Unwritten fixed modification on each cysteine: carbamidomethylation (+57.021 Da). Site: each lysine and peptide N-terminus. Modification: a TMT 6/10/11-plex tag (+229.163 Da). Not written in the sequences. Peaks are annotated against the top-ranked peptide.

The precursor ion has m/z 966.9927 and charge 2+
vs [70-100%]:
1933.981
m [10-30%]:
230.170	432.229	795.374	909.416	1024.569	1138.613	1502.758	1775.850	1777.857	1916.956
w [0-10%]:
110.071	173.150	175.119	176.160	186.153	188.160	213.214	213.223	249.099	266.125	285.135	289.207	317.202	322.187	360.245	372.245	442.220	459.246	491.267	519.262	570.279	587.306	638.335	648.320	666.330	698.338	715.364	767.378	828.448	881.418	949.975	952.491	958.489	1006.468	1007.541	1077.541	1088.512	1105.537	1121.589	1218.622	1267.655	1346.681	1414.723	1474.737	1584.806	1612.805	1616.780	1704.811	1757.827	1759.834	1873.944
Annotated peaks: 175.119 = y1; 322.187 = y2; 459.246 = y3; 587.306 = y4; 715.364 = y5; 828.448 = y6; 1024.569 = y8; 1138.613 = y9; 1267.655 = y10; 1414.723 = y11; 1616.780 = y13; 317.202 = b1; 432.229 = b2; 519.262 = b3; 666.330 = b4; 795.374 = b5; 909.416 = b6; 1006.468 = b7; 1105.537 = b8; 1218.622 = b9; 1346.681 = b10; 1474.737 = b11; 442.220 = y3-NH3; 570.279 = y4-NH3; 698.338 = y5-NH3; 1007.541 = y8-NH3; 1121.589 = y9-NH3; 648.320 = b4-H2O; 1088.512 = b8-NH3; 289.207 = a1; 491.267 = a3; 638.335 = a4; 767.378 = a5; 881.418 = a6; 1077.541 = a8; 266.125 = QH internal; 285.135 = HF internal; 110.071 = immonium H; 230.170 = tag ion
Shortlist: {"SDSFENPVLQQHFR": "confident"}
PTMs: only the fixed ones
Calculated mass: 1931.9693 Da
Matched intensity: 52%
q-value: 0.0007
Protein match: X-ray repair cross-complementing protein 6 (XRCC6, P12956)
Protein positions: 475-488
Observed mass: 1931.971 Da
Order taken from the database: none

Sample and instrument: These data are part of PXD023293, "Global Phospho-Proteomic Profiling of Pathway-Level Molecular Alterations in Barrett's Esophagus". Sampled organism(s): Homo sapiens. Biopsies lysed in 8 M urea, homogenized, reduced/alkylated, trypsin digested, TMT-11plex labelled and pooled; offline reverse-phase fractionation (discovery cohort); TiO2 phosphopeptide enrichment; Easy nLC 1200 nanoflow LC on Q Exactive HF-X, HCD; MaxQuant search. For digestion, trypsin was used. The spectra were recorded on Q Exactive HF-X. Where isotope peaks gave a fragment's charge, it was converted to its singly charged m/z.